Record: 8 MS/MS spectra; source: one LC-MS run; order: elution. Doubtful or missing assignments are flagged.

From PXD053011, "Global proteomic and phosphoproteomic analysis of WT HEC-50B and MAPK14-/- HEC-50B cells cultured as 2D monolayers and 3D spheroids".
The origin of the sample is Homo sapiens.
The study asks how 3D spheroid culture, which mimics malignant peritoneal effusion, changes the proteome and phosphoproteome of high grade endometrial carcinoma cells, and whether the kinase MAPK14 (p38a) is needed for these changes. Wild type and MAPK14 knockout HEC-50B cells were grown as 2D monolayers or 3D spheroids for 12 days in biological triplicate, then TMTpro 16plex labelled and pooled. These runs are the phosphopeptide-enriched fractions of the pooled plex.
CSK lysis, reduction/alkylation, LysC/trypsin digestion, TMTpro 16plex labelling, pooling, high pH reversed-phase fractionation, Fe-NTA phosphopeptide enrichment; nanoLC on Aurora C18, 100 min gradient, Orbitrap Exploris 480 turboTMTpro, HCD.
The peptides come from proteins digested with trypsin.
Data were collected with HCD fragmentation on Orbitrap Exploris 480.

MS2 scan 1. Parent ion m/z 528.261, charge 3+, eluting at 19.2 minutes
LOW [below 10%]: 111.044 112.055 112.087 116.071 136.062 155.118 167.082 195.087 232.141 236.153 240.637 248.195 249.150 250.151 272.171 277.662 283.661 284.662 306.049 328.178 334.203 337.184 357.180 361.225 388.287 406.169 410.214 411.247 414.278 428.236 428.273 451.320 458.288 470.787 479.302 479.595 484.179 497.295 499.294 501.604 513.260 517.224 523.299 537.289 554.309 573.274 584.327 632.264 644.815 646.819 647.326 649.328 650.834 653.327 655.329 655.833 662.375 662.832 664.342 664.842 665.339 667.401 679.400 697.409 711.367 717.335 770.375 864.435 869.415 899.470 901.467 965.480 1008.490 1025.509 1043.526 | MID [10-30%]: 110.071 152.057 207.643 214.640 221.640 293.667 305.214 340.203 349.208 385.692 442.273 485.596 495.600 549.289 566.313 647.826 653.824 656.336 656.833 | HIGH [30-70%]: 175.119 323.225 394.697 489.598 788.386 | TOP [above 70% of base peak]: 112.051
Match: [TMTpro]-HGSSDISS[Phospho]PRR (confidence 98%)
Matched intensity: 36%
Bond coverage: 8 of 10
Taxon: Homo sapiens
Matched peaks:
175.119: y1
428.273: y3
214.640: y3^2
442.273: b1
221.640: b1^2
499.294: b2
250.151: b2^2
293.667: b3^2
337.184: b4^2
788.386: b5
394.697: b5^2
901.467: b6
411.247: y3-NH3
497.295: y4-H3PO4
249.150: y4-H3PO4^2
584.327: y5-H3PO4
697.409: y6-H3PO4
349.208: y6-H3PO4^2
899.470: y8-H3PO4
1043.526: y10-H3PO4
284.662: b3-H2O^2
328.178: b4-H2O^2
770.375: b5-H2O
385.692: b5-H2O^2
414.278: a1
495.600: p-H3PO4^3
110.071: Imm-H
112.087: Imm-R-NH3
305.214: tag ion

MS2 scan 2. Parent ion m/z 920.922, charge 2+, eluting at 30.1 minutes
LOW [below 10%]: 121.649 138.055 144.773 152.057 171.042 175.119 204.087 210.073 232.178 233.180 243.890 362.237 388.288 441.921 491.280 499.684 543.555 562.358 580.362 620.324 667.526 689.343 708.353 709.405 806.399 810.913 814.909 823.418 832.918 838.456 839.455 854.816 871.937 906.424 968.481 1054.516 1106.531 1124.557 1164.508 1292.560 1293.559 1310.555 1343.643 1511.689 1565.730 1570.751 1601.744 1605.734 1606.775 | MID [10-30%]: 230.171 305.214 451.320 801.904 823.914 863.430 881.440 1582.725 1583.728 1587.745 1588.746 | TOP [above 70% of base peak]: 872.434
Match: [TMTpro]-GEES[Phospho]SEEEEK[TMTpro] (confidence 95%)
Matched intensity: 19%
Bond coverage: 8 of 9
Taxon: Homo sapiens
Matched peaks:
451.320: y1
580.362: y2
709.405: y3
838.456: y4
1054.516: y6
362.237: b1
491.280: b2
620.324: b3
562.358: y2-H2O
689.343: b4-H3PO4
1292.560: b9-H3PO4
871.937: p-H3PO4^2
305.214: tag ion
839.455: y4 M+1

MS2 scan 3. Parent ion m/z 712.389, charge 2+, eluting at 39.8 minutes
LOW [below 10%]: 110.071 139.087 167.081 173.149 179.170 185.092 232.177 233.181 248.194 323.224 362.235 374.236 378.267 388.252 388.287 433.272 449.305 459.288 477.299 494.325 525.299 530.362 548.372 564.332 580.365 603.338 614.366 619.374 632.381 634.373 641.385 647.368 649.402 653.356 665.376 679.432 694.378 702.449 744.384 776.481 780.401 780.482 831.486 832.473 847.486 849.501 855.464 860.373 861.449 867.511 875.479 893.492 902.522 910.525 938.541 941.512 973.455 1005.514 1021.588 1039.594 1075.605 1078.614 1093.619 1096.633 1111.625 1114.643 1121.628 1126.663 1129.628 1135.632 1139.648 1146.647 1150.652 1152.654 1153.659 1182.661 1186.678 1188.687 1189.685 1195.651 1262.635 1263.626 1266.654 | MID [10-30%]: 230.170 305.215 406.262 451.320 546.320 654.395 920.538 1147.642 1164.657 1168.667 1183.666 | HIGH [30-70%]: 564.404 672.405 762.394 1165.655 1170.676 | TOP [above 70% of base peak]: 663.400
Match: [TMTpro]-TAS[Phospho]TDLK[TMTpro] (confidence 90%); else [TMTpro]-TAST[Phospho]DLK[TMTpro] (confidence 5%)
Matched intensity: 42%
Bond coverage: 6 of 6
Taxon: Homo sapiens
Matched peaks (top candidate):
451.320: y1
564.404: y2
679.432: y3
780.482: y4
406.262: b1
477.299: b2
860.373: b5
973.455: b6
849.501: y5-H3PO4
920.538: y6-H3PO4
459.288: b2-H2O
546.320: b3-H3PO4
647.368: b4-H3PO4
762.394: b5-H3PO4
875.479: b6-H3PO4
378.267: a1
449.305: a2
663.400: p-H3PO4^2
305.215: tag ion

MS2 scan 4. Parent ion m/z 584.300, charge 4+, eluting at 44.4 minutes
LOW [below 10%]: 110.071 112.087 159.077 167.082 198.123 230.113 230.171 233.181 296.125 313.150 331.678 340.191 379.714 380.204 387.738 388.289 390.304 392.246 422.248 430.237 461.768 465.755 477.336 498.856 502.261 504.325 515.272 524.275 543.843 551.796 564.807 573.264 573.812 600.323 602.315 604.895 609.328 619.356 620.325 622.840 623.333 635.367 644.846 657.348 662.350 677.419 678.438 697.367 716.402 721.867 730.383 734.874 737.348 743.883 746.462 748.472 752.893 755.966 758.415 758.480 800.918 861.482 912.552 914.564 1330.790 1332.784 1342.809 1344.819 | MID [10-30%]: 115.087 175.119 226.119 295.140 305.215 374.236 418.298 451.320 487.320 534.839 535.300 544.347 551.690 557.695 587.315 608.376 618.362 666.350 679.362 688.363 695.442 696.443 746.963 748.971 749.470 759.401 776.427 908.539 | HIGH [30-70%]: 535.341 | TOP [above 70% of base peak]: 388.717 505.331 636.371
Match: [TMTpro]-LSMPQSAAVSTT[Phospho]PPHNRR (confidence 90%); else [TMTpro]-LSMPQSAAVS[Phospho]TTPPHNRR (confidence 5%)
Matched intensity: 52%
Bond coverage: 8 of 17
Taxon: Homo sapiens
Matched peaks (top candidate):
175.119: y1
340.191: y5^2
776.427: y6
388.717: y6^2
573.264: y9^2
737.348: y13^2
418.298: b1
505.331: b2
636.371: b3
861.482: b5
662.350: y5-NH3
331.678: y5-NH3^2
759.401: y6-NH3
380.204: y6-NH3^2
430.237: y7-H3PO4^2
524.275: y9-H3PO4^2
573.812: y10-H3PO4^2
609.328: y11-H3PO4^2
644.846: y12-H3PO4^2
688.363: y13-H3PO4^2
800.918: y15-H3PO4^2
487.320: b2-H2O
618.362: b3-H2O
390.304: a1
477.336: a2
608.376: a3
159.077: int SA
198.123: int PQ-CO
226.119: int PQ
230.113: int SAA
295.140: int PQS-H2O
313.150: int PQS
602.315: int PPHNR
110.071: Imm-H
112.087: Imm-R-NH3
305.215: tag ion

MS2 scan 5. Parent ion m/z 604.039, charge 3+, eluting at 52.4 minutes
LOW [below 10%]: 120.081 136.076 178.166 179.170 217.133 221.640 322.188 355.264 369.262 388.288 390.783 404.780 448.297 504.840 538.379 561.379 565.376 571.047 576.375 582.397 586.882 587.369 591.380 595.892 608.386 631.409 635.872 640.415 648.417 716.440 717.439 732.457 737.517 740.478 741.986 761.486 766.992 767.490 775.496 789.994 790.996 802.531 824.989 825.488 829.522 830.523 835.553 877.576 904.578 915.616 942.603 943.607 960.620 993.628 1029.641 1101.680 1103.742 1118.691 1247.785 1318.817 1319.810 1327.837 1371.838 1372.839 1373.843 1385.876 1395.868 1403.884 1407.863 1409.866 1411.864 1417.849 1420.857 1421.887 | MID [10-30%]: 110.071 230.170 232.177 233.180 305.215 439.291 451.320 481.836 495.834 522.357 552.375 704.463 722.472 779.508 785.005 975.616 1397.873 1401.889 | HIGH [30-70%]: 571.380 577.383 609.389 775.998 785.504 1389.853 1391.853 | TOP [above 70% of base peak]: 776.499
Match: [TMTpro]-K[TMTpro]AS[Phospho]LLSAK[TMTpro] (confidence 99%)
Matched intensity: 30%
Bond coverage: 7 of 7
Taxon: Homo sapiens
Matched peaks:
451.320: y1
522.357: y2
609.389: y3
722.472: y4
835.553: y5
737.517: b1
369.262: b1^2
404.780: b2^2
591.380: y3-H2O
704.463: y4-H2O
904.578: y6-H3PO4
975.616: y7-H3PO4
877.576: b3-H3PO4
439.291: b3-H3PO4^2
495.834: b4-H3PO4^2
1103.742: b5-H3PO4
552.375: b5-H3PO4^2
595.892: b6-H3PO4^2
635.872: b6-H2O^2
631.409: b7-H3PO4^2
571.380: p-H3PO4^3
305.215: tag ion

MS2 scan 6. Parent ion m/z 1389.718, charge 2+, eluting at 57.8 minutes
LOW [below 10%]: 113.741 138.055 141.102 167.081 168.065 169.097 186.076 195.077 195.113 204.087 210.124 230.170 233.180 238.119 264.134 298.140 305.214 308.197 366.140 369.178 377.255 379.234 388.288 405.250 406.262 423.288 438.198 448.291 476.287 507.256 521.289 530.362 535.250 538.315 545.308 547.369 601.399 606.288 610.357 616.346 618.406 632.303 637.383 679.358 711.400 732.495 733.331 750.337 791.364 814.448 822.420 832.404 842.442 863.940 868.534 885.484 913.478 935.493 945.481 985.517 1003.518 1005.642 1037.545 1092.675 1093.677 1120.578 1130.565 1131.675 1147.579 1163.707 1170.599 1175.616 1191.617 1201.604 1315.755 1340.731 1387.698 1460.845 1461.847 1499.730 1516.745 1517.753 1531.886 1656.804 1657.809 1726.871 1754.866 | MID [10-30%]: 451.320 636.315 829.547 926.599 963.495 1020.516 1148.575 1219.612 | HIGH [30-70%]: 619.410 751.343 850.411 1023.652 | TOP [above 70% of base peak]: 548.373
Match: [TMTpro]-TDDDVIGQAPAEAS[Phospho]PPPIAPK[TMTpro] at M+1 (confidence 90%)
Matched intensity: 80%
Bond coverage: 18 of 20
Matched peaks:
451.320: y1
548.373: y2
619.410: y3
732.495: y4
829.547: y5
926.599: y6
1023.652: y7
406.262: b1
521.289: b2
636.315: b3
751.343: b4
850.411: b5
963.495: b6
1020.516: b7
1148.575: b8
1219.612: b9
1387.698: b11
1516.745: b12
530.362: y2-H2O
601.399: y3-H2O
1092.675: y8-H3PO4
1163.707: y9-H3PO4
1460.845: y12-H3PO4
1531.886: y13-H3PO4
733.331: b4-H2O
832.404: b5-H2O
945.481: b6-H2O
1130.565: b8-H2O
1201.604: b9-H2O
1499.730: b12-NH3
1656.804: b14-H3PO4
822.420: a5
1120.578: a8
1191.617: a9
141.102: int AP-CO
169.097: int AP
195.113: int PP
298.140: int PAE
308.197: int PPI
369.178: int APAE
379.234: int PPIA
405.250: int PPPI
476.287: int PPPIA
305.214: tag ion
1093.677: y8-H3PO4 M+1
1461.847: y12-H3PO4 M+1
1517.753: b12 M+1
1657.809: b14-H3PO4 M+1

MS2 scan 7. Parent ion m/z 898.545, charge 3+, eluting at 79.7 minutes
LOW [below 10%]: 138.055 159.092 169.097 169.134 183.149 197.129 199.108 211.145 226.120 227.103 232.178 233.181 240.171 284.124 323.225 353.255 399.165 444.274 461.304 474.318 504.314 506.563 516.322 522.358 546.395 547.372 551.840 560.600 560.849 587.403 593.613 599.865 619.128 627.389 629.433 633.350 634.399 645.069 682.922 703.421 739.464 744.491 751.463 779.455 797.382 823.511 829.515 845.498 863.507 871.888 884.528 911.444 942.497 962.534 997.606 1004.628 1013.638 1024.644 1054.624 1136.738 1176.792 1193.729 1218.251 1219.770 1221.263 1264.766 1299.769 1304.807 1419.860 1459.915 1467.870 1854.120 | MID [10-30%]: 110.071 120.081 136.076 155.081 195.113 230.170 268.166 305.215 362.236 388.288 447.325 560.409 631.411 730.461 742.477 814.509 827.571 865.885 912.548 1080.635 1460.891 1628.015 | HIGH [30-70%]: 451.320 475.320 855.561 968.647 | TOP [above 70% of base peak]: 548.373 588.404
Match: [TMTpro]-GLLPGLLPAPADK[TMTpro]LT[Phospho]PK[TMTpro] (confidence 99%)
Matched intensity: 61%
Bond coverage: 10 of 16
Taxon: Homo sapiens
Matched peaks:
451.320: y1
548.373: y2
779.455: y8^2
362.236: b1
475.320: b2
588.404: b3
742.477: b5
855.561: b6
968.647: b7
1136.738: b9
1419.860: b12
631.411: y3-H3PO4
744.491: y4-H3PO4
1176.792: y5-H3PO4
1459.915: y8-H3PO4
730.461: y8-H3PO4^2
1628.015: y10-H3PO4
814.509: y10-H3PO4^2
1004.628: y14-H3PO4^2
1024.644: b15-H3PO4^2
447.325: a2
560.409: a3
827.571: a6
865.885: p-H3PO4^3
155.081: int PG
169.097: int PA
183.149: int LP-CO
211.145: int LP
268.166: int LPG
284.124: int PAD
546.395: int K[TMTpro]L
829.515: int PADK[TMTpro]L
305.215: tag ion

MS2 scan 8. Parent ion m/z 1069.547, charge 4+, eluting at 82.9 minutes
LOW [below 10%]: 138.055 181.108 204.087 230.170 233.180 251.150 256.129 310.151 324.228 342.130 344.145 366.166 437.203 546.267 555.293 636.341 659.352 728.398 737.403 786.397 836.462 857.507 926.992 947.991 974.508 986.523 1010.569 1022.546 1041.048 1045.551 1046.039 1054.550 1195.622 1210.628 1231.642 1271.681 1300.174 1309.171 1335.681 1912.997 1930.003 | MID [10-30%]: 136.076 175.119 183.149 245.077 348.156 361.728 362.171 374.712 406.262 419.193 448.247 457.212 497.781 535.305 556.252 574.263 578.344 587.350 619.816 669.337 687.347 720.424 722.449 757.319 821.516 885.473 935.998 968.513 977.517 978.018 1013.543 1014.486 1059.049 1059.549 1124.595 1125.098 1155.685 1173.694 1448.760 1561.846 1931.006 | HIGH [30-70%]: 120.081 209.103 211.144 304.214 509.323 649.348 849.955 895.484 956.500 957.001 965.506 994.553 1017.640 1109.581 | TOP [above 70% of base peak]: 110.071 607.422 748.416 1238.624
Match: [TMTpro]-TENVFVDEPLIHATTYIPLMDNADSS[Phospho]PVVDK[TMTpro]R (confidence 80%); else [TMTpro]-TENVFVDEPLIHATTYIPLMDNADS[Phospho]SPVVDK[TMTpro]R (confidence 20%)
Taxon: Homo sapiens
Matched peaks (top candidate):
175.119: y1
607.422: y2
304.214: y2^2
722.449: y3
361.728: y3^2
821.516: y4
1017.640: y6
509.323: y6^2
636.341: y8^2
786.397: y11^2
1014.486: y15^2
406.262: b1
535.305: b2
649.348: b3
748.416: b4
895.484: b5
994.553: b6
1109.581: b7
1238.624: b8
1335.681: b9
1448.760: b10
1561.846: b11
849.955: b12^2
885.473: b13^2
935.998: b14^2
986.523: b15^2
1124.595: b17^2
1173.694: y8-H3PO4
587.350: y8-H3PO4^2
737.403: y11-H3PO4^2
1930.003: y15-H3PO4
965.506: y15-H3PO4^2
926.992: b14-H2O^2
1059.049: b16-H2O^2
1059.549: b16-NH3^2
720.424: a4
1210.628: a8
181.108: int HA-CO
183.149: int PL-CO
209.103: int HA
211.144: int PL
245.077: int DE
251.150: int IH
310.151: int HAT
324.228: int PLI
342.130: int DEP
344.145: int VDE
348.156: int TTY-H2O
362.171: int FVD
366.166: int TTY
437.203: int ATTY
457.212: int PLMD
110.071: Imm-H
120.081: Imm-F
136.076: Imm-Y
1125.098: b17^2 M+1
1931.006: y15-H3PO4 M+1